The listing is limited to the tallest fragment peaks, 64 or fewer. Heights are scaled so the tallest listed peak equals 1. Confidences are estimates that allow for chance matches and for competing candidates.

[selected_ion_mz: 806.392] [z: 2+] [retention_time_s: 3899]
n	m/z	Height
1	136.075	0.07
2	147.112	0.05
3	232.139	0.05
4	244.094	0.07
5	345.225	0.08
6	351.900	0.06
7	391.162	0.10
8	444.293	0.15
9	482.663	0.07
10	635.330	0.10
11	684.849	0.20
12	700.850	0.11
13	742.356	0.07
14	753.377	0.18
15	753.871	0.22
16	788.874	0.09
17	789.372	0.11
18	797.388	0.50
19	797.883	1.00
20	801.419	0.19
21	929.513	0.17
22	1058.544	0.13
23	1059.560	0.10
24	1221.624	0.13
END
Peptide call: QDFYEKNQDVIGR, probability 99%
PTMs: none; Molecular formula: C70H106N20O24; Share of listed intensity explained: 73%; Cleavages seen: 9 of 12; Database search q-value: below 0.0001; Protein's organism: Enterocloster hominis; Precursor neutral mass: 1610.769 Da
Identified fragments:
| m/z | ion |
|---|---|
| 797.883 | p-17^2 |
| 797.388 | p-18^2 |
| 684.849 | y(11)^2 |
| 801.419 | y(7) |
| 929.513 | y(8) |
| 444.293 | y(4) |
| 1058.544 | y(9) |
| 1221.624 | y(10) |
| 391.162 | b(3) |
| 345.225 | y(3) |
| 136.075 | immonium Y |
| 742.356 | y(12)^2 |
| 244.094 | b(2) |
| 232.139 | y(2) |

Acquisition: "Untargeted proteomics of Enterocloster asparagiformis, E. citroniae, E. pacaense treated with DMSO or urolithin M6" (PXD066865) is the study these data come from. Sample details: material: cell lysate; treatment: vehicle (DMSO); time: 4 h. Digest: trypsin. Spectra from Orbitrap Fusion.